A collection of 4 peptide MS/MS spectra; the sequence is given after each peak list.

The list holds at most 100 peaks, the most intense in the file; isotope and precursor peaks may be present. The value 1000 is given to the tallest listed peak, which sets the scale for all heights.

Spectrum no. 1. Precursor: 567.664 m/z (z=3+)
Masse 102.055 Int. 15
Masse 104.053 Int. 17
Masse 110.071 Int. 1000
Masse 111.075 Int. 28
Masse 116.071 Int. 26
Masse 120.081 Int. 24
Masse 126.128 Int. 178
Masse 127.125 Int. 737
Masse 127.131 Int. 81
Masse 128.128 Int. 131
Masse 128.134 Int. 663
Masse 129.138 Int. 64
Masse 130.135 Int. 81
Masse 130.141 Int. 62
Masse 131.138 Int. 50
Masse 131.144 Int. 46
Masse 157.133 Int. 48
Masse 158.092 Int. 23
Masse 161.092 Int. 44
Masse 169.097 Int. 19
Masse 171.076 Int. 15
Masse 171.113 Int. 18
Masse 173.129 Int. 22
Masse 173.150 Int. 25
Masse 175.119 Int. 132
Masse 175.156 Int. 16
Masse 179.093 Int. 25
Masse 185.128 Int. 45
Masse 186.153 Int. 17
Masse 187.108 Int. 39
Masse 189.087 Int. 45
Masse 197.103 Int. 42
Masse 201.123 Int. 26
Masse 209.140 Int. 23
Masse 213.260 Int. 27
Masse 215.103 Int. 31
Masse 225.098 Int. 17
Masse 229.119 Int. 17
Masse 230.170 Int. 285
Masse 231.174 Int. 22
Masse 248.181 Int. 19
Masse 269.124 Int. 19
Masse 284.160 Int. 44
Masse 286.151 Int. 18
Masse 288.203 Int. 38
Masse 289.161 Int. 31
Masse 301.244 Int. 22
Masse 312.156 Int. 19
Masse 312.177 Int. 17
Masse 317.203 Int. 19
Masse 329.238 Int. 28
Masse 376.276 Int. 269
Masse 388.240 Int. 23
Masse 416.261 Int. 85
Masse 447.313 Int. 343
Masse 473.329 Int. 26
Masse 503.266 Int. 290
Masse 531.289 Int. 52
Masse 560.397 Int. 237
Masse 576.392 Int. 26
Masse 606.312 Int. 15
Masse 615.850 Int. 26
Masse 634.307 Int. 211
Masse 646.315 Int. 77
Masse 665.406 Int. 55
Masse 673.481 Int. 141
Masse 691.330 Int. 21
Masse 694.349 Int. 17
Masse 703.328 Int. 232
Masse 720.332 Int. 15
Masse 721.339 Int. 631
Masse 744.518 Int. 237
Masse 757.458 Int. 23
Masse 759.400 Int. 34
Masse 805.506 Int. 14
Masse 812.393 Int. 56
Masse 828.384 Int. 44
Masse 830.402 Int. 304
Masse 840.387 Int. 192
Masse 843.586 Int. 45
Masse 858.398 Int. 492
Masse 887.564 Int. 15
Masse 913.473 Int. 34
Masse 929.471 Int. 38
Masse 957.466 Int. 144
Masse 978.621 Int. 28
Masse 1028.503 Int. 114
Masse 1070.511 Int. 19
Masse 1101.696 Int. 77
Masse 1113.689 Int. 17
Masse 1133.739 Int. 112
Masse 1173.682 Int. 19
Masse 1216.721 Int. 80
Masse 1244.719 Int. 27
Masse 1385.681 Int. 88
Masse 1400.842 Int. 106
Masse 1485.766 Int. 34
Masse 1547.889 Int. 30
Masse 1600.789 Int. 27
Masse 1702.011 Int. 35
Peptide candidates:
#1 [TMT6plex]-SADMSHVALLAK[TMT6plex] [very high]
Bonds covered: 11 of 11
Observed mass: 1699.970 Da
Matched peaks: 376.276: y1 +K[TMT6plex] | 447.313: y2 +A | 560.397: y3 +L | 673.481: y4 +L | 744.518: y5 +A | 843.586: y6 +V | 317.203: b1 +[TMT6plex]-S | 388.240: b2 +A | 503.266: b3 +D | 634.307: b4 +M | 721.339: b5 +S | 858.398: b6 +H | 957.466: b7 +V | 1028.503: b8 +A | 703.328: b5-H2O | 840.387: b6-H2O | 606.312: a4 | 830.402: a6 | 929.471: a7 | 157.133: internal AL-CO | 171.113: internal VA | 185.128: internal AL | 197.103: internal SH-CO | 225.098: internal SH | 104.053: immonium M | 110.071: immonium H | 230.170: intact tag | 126.128: tag reporter | 127.125: tag reporter | 127.131: tag reporter | 128.128: tag reporter | 128.134: tag reporter | 129.138: tag reporter | 130.135: tag reporter | 130.141: tag reporter | 131.138: tag reporter | 131.144: tag reporter | 111.075: immonium H isotope | 231.174: intact tag isotope

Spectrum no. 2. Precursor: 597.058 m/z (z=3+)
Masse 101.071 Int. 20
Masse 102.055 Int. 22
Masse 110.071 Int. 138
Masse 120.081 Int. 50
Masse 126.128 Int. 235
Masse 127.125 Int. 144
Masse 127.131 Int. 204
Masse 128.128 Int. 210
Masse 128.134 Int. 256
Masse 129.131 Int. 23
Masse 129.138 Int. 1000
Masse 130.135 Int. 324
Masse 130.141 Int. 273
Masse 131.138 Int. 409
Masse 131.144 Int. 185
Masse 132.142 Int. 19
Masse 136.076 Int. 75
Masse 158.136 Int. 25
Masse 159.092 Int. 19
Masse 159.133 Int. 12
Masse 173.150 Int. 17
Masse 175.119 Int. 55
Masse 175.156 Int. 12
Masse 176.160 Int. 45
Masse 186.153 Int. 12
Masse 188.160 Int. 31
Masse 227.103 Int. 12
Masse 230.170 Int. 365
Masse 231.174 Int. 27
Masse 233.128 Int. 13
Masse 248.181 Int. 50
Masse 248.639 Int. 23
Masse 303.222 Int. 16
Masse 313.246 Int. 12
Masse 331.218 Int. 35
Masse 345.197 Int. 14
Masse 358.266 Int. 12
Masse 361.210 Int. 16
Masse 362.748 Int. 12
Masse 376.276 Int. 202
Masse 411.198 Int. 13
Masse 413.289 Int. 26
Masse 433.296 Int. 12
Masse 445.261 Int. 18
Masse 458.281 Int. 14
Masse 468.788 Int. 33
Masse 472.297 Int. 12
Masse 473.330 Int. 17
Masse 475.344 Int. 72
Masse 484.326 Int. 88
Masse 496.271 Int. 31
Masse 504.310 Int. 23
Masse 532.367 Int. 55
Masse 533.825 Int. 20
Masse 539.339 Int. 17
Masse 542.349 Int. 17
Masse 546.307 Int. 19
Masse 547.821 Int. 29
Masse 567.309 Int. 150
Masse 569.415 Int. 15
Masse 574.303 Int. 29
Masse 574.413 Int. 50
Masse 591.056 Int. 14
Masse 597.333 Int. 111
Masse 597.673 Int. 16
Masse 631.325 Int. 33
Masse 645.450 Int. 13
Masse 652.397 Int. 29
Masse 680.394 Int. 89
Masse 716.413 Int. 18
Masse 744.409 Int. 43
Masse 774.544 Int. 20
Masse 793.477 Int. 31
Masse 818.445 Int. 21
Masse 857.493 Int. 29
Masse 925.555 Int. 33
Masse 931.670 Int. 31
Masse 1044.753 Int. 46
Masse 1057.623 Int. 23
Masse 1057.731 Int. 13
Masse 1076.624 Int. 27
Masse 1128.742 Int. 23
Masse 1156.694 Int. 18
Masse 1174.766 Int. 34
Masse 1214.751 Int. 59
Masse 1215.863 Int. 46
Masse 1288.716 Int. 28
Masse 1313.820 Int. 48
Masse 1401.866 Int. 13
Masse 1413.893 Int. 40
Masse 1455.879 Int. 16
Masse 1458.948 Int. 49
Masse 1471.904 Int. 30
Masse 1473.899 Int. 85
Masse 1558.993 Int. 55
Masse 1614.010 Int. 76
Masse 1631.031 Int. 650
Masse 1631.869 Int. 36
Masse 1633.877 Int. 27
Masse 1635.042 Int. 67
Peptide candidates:
#1 [TMT6plex]-TNEGILK[TMT6plex]VVK[TMT6plex] at M+1 [very high]
Bonds covered: 9 of 9
Observed mass: 1788.152 Da (M+1 peak)
Matched peaks: 376.276: y1 +K[TMT6plex] | 475.344: y2 +V | 574.413: y3 +V | 931.670: y4 +K[TMT6plex] | 1044.753: y5 +L | 331.218: b1 +[TMT6plex]-T | 445.261: b2 +N | 574.303: b3 +E | 631.325: b4 +G | 744.409: b5 +I | 857.493: b6 +L | 1214.751: b7 +K[TMT6plex] | 1313.820: b8 +V | 358.266: y1-H2O | 303.222: a1 | 546.307: a3 | 716.413: a5 | 102.055: immonium E | 230.170: intact tag | 126.128: tag reporter | 127.125: tag reporter | 127.131: tag reporter | 128.128: tag reporter | 128.134: tag reporter | 129.131: tag reporter | 129.138: tag reporter | 130.135: tag reporter | 130.141: tag reporter | 131.138: tag reporter | 131.144: tag reporter | 132.142: tag reporter isotope | 231.174: intact tag isotope

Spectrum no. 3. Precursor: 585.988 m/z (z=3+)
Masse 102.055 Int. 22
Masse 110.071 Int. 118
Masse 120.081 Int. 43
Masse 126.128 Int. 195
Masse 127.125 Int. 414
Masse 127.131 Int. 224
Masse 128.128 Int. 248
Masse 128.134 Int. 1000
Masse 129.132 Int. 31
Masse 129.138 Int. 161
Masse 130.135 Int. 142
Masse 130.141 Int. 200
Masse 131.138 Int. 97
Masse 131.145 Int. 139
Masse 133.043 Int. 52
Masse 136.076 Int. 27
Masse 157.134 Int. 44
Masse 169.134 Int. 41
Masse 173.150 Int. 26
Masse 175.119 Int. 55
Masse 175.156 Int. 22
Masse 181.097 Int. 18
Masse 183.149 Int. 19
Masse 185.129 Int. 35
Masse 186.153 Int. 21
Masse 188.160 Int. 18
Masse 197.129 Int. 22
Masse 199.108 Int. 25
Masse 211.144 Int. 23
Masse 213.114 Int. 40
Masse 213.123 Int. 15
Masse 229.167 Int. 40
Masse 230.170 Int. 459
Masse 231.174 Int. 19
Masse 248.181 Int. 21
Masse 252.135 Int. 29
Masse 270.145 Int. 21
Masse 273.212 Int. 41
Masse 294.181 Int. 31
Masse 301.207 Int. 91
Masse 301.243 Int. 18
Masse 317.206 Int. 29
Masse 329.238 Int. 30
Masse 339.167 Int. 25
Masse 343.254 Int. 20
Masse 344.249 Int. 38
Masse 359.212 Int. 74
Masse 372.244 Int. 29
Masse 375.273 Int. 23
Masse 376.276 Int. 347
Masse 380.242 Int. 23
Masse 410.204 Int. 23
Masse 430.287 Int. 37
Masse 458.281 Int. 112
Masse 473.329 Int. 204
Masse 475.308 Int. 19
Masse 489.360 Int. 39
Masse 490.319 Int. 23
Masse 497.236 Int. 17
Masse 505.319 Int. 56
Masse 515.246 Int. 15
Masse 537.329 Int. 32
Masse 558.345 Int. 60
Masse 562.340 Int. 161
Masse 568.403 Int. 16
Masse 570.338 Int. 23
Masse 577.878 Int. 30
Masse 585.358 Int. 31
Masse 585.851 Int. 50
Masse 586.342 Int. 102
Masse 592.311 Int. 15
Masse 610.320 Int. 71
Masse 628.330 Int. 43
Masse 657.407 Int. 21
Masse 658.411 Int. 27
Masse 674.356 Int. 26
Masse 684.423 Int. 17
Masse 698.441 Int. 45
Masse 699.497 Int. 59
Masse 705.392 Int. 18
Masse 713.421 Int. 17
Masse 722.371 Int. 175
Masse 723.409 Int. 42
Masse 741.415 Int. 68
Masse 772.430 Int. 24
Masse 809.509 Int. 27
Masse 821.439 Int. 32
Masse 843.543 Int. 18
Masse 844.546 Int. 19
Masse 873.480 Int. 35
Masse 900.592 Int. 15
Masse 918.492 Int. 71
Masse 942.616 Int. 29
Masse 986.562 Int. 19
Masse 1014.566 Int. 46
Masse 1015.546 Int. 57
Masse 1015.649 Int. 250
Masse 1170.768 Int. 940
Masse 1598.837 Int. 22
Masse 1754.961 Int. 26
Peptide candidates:
#1 LPTASASLPPVC[Carbamidomethyl]GEK[TMT6plex] [very high]
Bonds covered: 9 of 14
Observed mass: 1754.942 Da
Matched peaks: 376.276: y1 +K[TMT6plex] | 505.319: y2 +E | 562.340: y3 +G | 722.371: y4 +C[Carbamidomethyl] | 821.439: y5 +V | 918.492: y6 +P | 1015.546: y7 +P | 211.144: b2 +LP | 628.330: b7 | 741.415: b8 +L | 294.181: b3-H2O | 610.320: b7-H2O | 723.409: b8-H2O | 183.149: a2 | 713.421: a8 | 252.135: internal PTA-H2O | 270.145: internal PTA | 515.246: internal PTASAS | 102.055: immonium E | 133.043: immonium C(cam) | 230.170: intact tag | 126.128: tag reporter | 127.125: tag reporter | 127.131: tag reporter | 128.128: tag reporter | 128.134: tag reporter | 129.132: tag reporter | 129.138: tag reporter | 130.135: tag reporter | 130.141: tag reporter | 131.138: tag reporter | 131.145: tag reporter | 231.174: intact tag isotope

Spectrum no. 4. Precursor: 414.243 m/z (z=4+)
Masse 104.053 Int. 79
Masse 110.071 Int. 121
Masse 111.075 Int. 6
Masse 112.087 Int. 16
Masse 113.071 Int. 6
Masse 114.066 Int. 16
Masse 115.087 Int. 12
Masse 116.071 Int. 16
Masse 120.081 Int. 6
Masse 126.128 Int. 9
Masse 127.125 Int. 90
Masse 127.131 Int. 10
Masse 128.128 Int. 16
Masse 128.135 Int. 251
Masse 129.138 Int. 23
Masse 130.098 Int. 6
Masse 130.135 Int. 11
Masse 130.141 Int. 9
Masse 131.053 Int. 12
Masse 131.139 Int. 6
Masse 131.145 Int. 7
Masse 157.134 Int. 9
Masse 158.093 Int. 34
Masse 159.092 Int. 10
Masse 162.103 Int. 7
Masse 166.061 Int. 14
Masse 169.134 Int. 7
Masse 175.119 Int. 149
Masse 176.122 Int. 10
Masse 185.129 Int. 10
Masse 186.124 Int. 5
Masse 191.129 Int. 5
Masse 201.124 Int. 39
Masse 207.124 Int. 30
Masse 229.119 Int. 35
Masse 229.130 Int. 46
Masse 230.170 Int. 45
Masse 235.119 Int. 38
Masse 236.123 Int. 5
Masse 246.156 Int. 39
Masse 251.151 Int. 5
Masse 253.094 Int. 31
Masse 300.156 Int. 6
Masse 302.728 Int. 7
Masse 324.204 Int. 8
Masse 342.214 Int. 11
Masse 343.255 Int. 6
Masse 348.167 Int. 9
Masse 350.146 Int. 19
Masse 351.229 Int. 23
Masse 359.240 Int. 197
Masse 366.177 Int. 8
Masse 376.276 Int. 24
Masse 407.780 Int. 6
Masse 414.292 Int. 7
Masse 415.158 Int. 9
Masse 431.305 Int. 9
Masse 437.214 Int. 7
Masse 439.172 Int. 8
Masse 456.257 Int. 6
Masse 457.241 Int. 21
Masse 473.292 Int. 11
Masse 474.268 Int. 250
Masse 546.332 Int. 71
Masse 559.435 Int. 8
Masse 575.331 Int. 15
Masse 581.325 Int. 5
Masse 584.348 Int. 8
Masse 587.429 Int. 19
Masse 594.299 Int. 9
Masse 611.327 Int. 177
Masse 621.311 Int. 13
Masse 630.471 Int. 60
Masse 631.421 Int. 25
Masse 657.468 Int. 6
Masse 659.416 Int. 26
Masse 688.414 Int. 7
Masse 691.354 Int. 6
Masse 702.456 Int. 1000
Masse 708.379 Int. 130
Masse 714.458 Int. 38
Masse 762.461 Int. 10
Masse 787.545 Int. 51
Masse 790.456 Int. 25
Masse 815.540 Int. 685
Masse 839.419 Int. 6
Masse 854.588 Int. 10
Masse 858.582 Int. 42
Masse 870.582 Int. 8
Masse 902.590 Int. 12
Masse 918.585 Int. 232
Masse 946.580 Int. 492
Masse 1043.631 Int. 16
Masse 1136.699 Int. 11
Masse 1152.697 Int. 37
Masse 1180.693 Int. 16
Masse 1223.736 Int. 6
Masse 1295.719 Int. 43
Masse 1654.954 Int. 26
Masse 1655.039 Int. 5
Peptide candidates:
#1 [TMT6plex]-K[TMT6plex]DLMPHDLAR [very high]
Bonds covered: 9 of 9
Observed mass: 1652.943 Da
Matched peaks: 175.119: y1 +R | 246.156: y2 +A | 359.240: y3 +L | 474.268: y4 +D | 611.327: y5 +H | 708.379: y6 +P | 839.419: y7 +M | 587.429: b1 +[TMT6plex]-K[TMT6plex] | 702.456: b2 +D | 815.540: b3 +L | 946.580: b4 +M | 1043.631: b5 +P | 1180.693: b6 +H | 1295.719: b7 +D | 158.093: y1-NH3 | 229.130: y2-NH3 | 342.214: y3-NH3 | 456.257: y4-H2O | 457.241: y4-NH3 | 594.299: y5-NH3 | 691.354: y6-NH3 | 559.435: a1 | 787.545: a3 | 918.585: a4 | 1152.697: a6 | 157.134: internal LA-CO | 185.129: internal LA | 201.124: internal DL-CO | 207.124: internal PH-CO | 229.119: internal DL | 235.119: internal PH | 253.094: internal HD | 300.156: internal DLA | 350.146: internal PHD | 366.177: internal HDL | 437.214: internal HDLA | 104.053: immonium M | 110.071: immonium H | 112.087: immonium R-NH3 | 230.170: intact tag | 126.128: tag reporter | 127.125: tag reporter | 127.131: tag reporter | 128.128: tag reporter | 128.135: tag reporter | 129.138: tag reporter | 130.135: tag reporter | 130.141: tag reporter | 131.139: tag reporter | 131.145: tag reporter | 111.075: immonium H isotope | 176.122: y1 isotope | 236.123: internal PH isotope

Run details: The sample was obtained from Homo sapiens. Peptides were produced with trypsin as the protease. Analysis was carried out on Q Exactive HF-X. Where isotope peaks gave a fragment's charge, it was converted to its singly charged m/z.